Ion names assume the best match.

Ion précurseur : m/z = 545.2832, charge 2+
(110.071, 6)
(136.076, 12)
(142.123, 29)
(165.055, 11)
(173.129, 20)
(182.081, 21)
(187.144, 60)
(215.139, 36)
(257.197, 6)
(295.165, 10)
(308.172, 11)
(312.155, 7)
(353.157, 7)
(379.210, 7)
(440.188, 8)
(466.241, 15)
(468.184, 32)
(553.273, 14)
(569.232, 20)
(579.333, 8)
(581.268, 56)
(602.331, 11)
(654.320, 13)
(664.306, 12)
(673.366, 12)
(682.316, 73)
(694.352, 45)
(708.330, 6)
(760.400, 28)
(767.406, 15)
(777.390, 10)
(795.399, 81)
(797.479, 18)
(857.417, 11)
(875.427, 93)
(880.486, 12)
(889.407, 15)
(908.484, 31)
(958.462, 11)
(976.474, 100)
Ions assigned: 182.081 is y1 +Y, 295.165 is y2 +L, 602.331 is y5 +GHI, 673.366 is y6 +A, 760.400 is y7 +S, 875.427 is y8 +D, 976.474 is y9 +T, 215.139 is b2 +IT, 682.316 is b7, 795.399 is b8 +I, 908.484 is b9 +L, 857.417 is y8-H2O, 958.462 is y9-H2O, 312.155 is b3-H2O, 664.306 is b7-H2O, 777.390 is b8-H2O, 187.144 is a2, 654.320 is a7, 767.406 is a8, 880.486 is a9, 308.172 is int. GHI, 353.157 is int. SAGH, 379.210 is int. AGHI, 110.071 is imm H, 136.076 is imm Y
Putative peptide: ITDSAGHILY
Posterior probability: 0.99
Modifications: none; Monoisotopic mass: 1088.5502 Da; Error: +1.5 ppm; Share of listed intensity explained: 69%; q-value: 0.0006; Protein's organism: Homo sapiens; Order not shown by the fragments: G6-H7

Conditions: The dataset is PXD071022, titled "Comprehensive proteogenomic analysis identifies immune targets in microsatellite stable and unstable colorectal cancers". Organism of origin: Homo sapiens. Conditions of this sample: material: primary tumor tissue (colon); clinical group: colorectal adenocarcinoma; extract: HLA class I peptides (W6/32 immunoprecipitation). There was no protease digestion in this experiment. What were the spectra measured on? Orbitrap Ascend.